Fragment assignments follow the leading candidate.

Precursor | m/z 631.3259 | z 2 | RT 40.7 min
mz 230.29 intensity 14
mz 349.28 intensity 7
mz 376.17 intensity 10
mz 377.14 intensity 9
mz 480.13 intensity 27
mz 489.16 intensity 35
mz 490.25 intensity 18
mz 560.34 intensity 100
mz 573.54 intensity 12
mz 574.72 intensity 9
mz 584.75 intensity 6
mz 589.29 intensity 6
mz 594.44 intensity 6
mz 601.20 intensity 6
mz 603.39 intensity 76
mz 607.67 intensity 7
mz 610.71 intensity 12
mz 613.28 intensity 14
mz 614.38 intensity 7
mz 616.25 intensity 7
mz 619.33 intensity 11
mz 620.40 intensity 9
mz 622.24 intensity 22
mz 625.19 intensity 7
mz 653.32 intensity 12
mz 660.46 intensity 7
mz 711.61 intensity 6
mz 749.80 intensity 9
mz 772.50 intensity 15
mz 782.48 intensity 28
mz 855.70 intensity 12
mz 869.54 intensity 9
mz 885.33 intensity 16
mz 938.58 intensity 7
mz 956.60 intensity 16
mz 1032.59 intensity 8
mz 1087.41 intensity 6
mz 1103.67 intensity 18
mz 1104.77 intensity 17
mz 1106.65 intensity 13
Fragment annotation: b4 at 782.48; y4 at 480.13; precursor-18^2 at 622.24; b2 at 490.25; y7 at 885.33; b3 at 653.32; y3-17 at 376.17; b1 at 377.14; b5 at 869.54; a3 at 625.19; a1 at 349.28; b7 at 1087.41
Putative peptide: (+229.16)-FLYESSMR (0.99)
Mods: a TMT 6/10/11-plex tag on the N-terminus; Formula: C54[13C]4H89N12[15N]O16S; Monoisotopic mass: 1260.6375 Da; Mass error: -0.2 ppm; Bond coverage: 6 of 7; From protein: Condensin-2 complex subunit G2 (Ncapg2, Q6DFV1); Species: Mus musculus

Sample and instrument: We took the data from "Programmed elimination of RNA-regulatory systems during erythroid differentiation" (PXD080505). Organisms in this study: Homo sapiens and Mus musculus. Recorded for this sample: material: sorted blood reticulocytes; method: TMT multiplexed, SPS-MS3 with FAIMS; fraction: BPRP fraction 12. The digestion used trypsin. Precursor fragmentation: CID. Fragments were measured at unit resolution, so match them within 0.5 m/z.